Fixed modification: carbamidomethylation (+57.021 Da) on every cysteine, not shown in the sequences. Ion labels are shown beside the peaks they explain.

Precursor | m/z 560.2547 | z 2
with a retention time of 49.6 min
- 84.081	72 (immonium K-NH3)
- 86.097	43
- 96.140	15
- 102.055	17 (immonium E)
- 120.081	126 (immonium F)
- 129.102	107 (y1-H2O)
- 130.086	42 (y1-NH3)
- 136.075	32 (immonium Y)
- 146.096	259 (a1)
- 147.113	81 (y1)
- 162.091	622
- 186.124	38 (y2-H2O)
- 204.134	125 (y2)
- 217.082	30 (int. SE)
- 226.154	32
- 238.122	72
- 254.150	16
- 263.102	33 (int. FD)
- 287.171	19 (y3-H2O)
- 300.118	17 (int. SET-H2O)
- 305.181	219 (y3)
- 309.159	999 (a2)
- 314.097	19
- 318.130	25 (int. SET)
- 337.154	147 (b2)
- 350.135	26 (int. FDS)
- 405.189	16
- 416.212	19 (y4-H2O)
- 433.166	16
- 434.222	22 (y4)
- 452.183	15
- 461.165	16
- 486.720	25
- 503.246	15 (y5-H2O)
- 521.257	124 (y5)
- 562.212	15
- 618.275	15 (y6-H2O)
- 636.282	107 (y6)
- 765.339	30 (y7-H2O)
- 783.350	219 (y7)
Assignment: [+26.0157]-FYFDSETGK, 75% / other, 25%
Observed mass: 1118.495 Da

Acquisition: Sample conditions: organism: Heteractis magnifica; material: tentacle tissue. Proteins were cut into peptides with trypsin. The instrument in this experiment was Q Exactive; ions were fragmented by HCD.